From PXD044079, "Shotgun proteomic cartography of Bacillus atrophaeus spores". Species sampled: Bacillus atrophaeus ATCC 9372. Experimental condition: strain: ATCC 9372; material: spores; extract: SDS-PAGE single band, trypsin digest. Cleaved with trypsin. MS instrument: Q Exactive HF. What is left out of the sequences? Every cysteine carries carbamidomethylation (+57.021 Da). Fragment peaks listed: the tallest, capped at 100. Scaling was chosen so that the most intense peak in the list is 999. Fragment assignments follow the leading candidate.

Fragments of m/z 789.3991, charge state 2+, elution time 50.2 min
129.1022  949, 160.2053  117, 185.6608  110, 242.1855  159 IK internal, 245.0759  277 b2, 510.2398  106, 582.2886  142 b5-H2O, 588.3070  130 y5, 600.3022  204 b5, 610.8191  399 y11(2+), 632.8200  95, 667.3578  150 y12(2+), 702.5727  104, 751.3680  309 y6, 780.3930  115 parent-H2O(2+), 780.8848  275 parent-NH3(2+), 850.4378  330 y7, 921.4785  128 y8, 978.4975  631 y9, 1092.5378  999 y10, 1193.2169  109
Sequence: EDIKNGAVYINGER - 0.99
Mods: none
Error: -0.6 ppm
Intensity explained: 73%
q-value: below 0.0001
Protein match: Tyrosine--tRNA ligase (tyrS, A0ABM5LZV2)
Location: 375-388
Residues the ladder does not order: E1-D2, I10-R14